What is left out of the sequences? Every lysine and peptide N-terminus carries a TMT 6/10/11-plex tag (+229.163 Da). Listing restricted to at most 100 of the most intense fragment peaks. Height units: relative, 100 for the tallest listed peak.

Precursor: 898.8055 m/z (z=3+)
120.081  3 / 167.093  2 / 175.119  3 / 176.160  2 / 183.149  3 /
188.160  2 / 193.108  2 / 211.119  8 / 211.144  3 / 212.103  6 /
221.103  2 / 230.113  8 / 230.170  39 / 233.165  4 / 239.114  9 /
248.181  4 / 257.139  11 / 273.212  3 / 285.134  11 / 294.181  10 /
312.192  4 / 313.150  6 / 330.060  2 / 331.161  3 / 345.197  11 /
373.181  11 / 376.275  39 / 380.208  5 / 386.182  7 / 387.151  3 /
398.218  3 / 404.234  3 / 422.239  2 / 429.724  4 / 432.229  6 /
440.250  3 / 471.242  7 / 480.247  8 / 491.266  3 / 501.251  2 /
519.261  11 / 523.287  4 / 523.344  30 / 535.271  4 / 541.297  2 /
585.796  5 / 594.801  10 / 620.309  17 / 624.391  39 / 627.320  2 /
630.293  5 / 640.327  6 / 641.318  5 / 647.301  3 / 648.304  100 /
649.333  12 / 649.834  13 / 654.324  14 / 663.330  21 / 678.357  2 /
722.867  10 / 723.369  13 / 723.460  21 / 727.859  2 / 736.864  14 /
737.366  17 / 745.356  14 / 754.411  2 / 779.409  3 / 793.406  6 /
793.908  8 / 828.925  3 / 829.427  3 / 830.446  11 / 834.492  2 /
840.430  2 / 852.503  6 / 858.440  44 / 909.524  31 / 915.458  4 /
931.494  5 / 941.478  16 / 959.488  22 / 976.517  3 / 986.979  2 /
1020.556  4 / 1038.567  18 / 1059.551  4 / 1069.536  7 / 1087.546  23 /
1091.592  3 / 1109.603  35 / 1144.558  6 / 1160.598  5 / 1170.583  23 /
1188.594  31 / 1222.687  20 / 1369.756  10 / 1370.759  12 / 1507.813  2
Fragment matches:
| m/z | ion |
|---|---|
| 648.304 | b4 |
| 858.440 | b6 |
| 230.170 | cleaved tag |
| 624.391 | y3 |
| 376.275 | y1 |
| 1109.603 | y8 |
| 1188.594 | b9 |
| 909.524 | y6 |
| 523.344 | y2 |
| 1087.546 | b8 |
| 1170.583 | b9-18 |
| 959.488 | b7 |
| 663.330 | b10^2 |
| 723.460 | y4 |
| 1222.687 | y9 |
| 1038.567 | y7 |
| 737.366 | b11^2 13C |
| 620.309 | a4 |
| 941.478 | b7-18 |
| 736.864 | b11^2 |
| 745.356 | b5 |
| 654.324 | b10-18^2 |
| 1370.759 | y10 13C |
| 830.446 | a6 |
| 285.134 | HF internal |
| 519.261 | b3 |
| 257.139 | HF-28 internal |
| 345.197 | b1 |
| 1369.756 | y10 |
| 294.181 | PLT-18 internal |
| 239.114 | TH internal |
| 211.119 | TH-28 internal |
| 793.908 | b12^2 13C |
| 230.113 | TQ internal |
| 386.182 | THF internal |
| 1069.536 | b8-18 |
| 852.503 | y5 |
| 793.406 | b12^2 |
| 432.229 | b2 |
| 313.150 | TQT-18 internal |
| 212.103 | TQ-18 internal |
| 1160.598 | a9 |
| 630.293 | b4-18 |
| 931.494 | a7 |
| 1020.556 | y7-18 |
| 1059.551 | a8 |
| 312.192 | PLT internal |
| 491.266 | a3 |
| 829.427 | b13^2 13C |
| 211.144 | PL internal |
| 183.149 | PL-28 internal |
| 440.250 | PLTQ internal |
| 1091.592 | y8-18 |
| 120.081 | imm(F) |
| 398.218 | HFI internal |
| 828.925 | b13^2 |
| 331.161 | TQT internal |
| 387.151 | AEGE internal |
| 404.234 | a2 |
| 727.859 | b11-18^2 |
| 221.103 | TH-18 internal |
| 834.492 | y5-18 |
| 541.297 | PLTQT internal |
| 678.357 | PLTQTH internal |
| 501.251 | b3-18 |
| 840.430 | b6-18 |
Ranked matches:
1. DSSEPLTQTHFIAEGEVTFK (prob. 0.99)
Mods: only the fixed ones
Calculated mass: 2693.3954 Da
Bonds covered: 19 of 19
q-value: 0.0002
Organism: Drosophila melanogaster
Precursor neutral mass: 2693.395 Da

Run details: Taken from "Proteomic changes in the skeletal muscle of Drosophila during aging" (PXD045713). Source species: Drosophila melanogaster. Recorded for this sample: run type: fraction series; strain: w1118; material: thorax (skeletal muscle), male; mixed conditions: age 1 week and 8 weeks; fraction: 9. The protein sample was treated with trypsin for digestion. Acquisition details: instrument Orbitrap Fusion, fragmentation HCD.